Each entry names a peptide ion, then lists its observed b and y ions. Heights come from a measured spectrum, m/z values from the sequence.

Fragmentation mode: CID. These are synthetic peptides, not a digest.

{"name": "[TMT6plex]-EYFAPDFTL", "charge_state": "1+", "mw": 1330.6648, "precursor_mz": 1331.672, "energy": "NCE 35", "peakList": {"522.2761": [250, "b2"],"592.2977": [50, "y5"],"663.3348": [20, "y6"],"669.3445": [590, "b3"],"740.3817": [1000, "b4"],"837.4344": [30, "b5"],"952.4614": [860, "b6"],"973.4666": [20, "y8"],"1099.5298": [310, "b7"],"1200.5775": [320, "b8"]}}

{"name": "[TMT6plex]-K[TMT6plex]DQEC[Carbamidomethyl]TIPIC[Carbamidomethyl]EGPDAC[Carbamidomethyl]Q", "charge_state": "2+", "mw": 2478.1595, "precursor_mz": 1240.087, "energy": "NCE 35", "peakList": {"587.4281": [40, "b1"],"590.2239": [60, "y5"],"647.2454": [140, "y6"],"702.4550": [160, "b2"],"772.4313": [30, "b9^2"],"776.2880": [30, "y7"],"830.5136": [20, "b3"],"852.4467": [20, "b10^2"],"916.9680": [60, "b11^2"],"936.3186": [120, "y8"],"945.4787": [40, "b12^2"],"959.5562": [70, "b4"],"994.0051": [30, "b13^2"],"1049.4027": [10, "y9"],"1051.5186": [420, "b14^2"],"1087.0371": [100, "b15^2"],"1119.5869": [30, "b5"],"1146.4554": [820, "y10"],"1167.0525": [200, "b16^2"],"1220.6345": [120, "b6"],"1259.5394": [20, "y11"],"1333.7186": [1000, "b7"],"1430.7714": [20, "b8"],"1520.6178": [20, "y13"],"1543.8555": [210, "b9"],"1703.8861": [30, "b10"],"1777.7190": [10, "y15"],"1832.9287": [110, "b11"],"1889.9502": [40, "b12"]}}

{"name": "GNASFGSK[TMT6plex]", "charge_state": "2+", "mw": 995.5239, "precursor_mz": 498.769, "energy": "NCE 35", "peakList": {"172.0717": [30, "b2"],"243.1088": [90, "b3"],"330.1408": [120, "b4"],"334.2025": [10, "y4^2"],"376.2757": [330, "y1"],"377.7185": [130, "y5^2"],"413.2370": [160, "y6^2"],"463.3078": [330, "y2"],"470.2585": [150, "y7^2"],"477.2092": [480, "b5"],"520.3292": [1000, "y3"],"534.2307": [100, "b6"],"621.2627": [90, "b7"],"667.3976": [380, "y4"],"754.4297": [220, "y5"],"825.4668": [30, "y6"]}}

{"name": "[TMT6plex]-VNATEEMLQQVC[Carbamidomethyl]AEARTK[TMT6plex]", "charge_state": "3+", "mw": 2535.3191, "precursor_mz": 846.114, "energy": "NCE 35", "peakList": {"329.2386": [186, "b1"],"352.7345": [237, "y4^2"],"376.2757": [220, "y1"],"417.2558": [34, "y5^2"],"443.2816": [220, "b2"],"452.7743": [34, "y6^2"],"477.3234": [220, "y2"],"514.3187": [169, "b3"],"532.7896": [102, "y7^2"],"582.3239": [85, "y8^2"],"615.3663": [169, "b4"],"633.4245": [136, "y3"],"646.3531": [169, "y9^2"],"704.4617": [254, "y4"],"710.3824": [203, "y10^2"],"744.4089": [356, "b5"],"766.9244": [271, "y11^2"],"832.4447": [288, "y12^2"],"833.5042": [271, "y5"],"873.4515": [729, "b6"],"896.9660": [407, "y13^2"],"904.5413": [186, "y6"],"961.4873": [254, "y14^2"],"1004.4920": [627, "b7"],"1012.0111": [407, "y15^2"],"1030.5088": [237, "b16^2"],"1047.5297": [525, "y16^2"],"1064.5720": [525, "y7"],"1081.0326": [85, "b17^2"],"1104.5511": [1000, "y17^2"],"1117.5760": [339, "b8"],"1163.6404": [254, "y8"],"1245.6346": [169, "b9"],"1291.6990": [186, "y9"],"1373.6932": [85, "b10"],"1419.7576": [119, "y10"],"1472.7616": [68, "b11"],"1532.8417": [51, "y11"],"1663.8821": [34, "y12"],"1832.8719": [34, "b14"]}}

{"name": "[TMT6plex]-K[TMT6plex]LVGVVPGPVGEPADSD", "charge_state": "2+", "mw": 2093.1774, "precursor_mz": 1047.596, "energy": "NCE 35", "peakList": {"504.1936": [320, "y5"],"587.4281": [110, "b1"],"604.9102": [30, "b8^2"],"633.2362": [20, "y6"],"690.2577": [50, "y7"],"700.5121": [100, "b2"],"702.9708": [70, "b10^2"],"731.4815": [30, "b11^2"],"796.0028": [380, "b12^2"],"799.5806": [220, "b3"],"844.5292": [30, "b13^2"],"856.6021": [180, "b4"],"880.0477": [80, "b14^2"],"886.3788": [190, "y9"],"937.5612": [410, "b15^2"],"943.4003": [50, "y10"],"955.6705": [1000, "b5"],"981.0772": [120, "b16^2"],"1040.4531": [20, "y11"],"1054.7389": [880, "b6"],"1139.5215": [160, "y12"],"1151.7916": [20, "b7"],"1208.8131": [100, "b8"],"1295.6113": [30, "y14"],"1404.9343": [160, "b10"],"1461.9557": [30, "b11"],"1590.9983": [270, "b12"]}}

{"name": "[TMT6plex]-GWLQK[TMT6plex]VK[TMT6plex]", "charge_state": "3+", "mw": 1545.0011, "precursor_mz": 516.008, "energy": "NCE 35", "peakList": {"188.6415": [80, "y1^2"],"287.1917": [190, "b1"],"376.2757": [840, "y1"],"416.8047": [390, "y3^2"],"473.2710": [430, "b2"],"475.3441": [500, "y2"],"480.8340": [540, "y4^2"],"536.3394": [1000, "b5^2"],"537.3760": [820, "y5^2"],"585.8736": [570, "b6^2"],"586.3550": [850, "b3"],"630.4156": [430, "y6^2"],"714.4136": [240, "b4"],"832.6021": [110, "y3"],"960.6606": [50, "y4"],"1073.7446": [20, "y5"],"1170.7400": [10, "b6"]}}

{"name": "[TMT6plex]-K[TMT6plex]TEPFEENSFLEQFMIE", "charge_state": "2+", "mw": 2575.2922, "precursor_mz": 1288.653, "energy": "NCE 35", "peakList": {"587.4281": [40, "b1"],"688.4758": [30, "b2"],"717.3875": [50, "b8^2"],"760.9035": [90, "b9^2"],"817.5184": [140, "b3"],"834.4377": [120, "b10^2"],"890.9797": [140, "b11^2"],"955.5010": [270, "b12^2"],"1019.5303": [840, "b13^2"],"1061.6395": [50, "b5"],"1093.0646": [1000, "b14^2"],"1158.5847": [840, "b15^2"],"1190.6821": [80, "b6"],"1215.1268": [470, "b16^2"],"1257.5820": [10, "y10"],"1319.7247": [70, "b7"],"1433.7677": [60, "b8"],"1520.7997": [40, "b9"],"1667.8682": [70, "b10"],"1759.7883": [20, "y14"],"1780.9521": [80, "b11"],"1909.9948": [80, "b12"]}}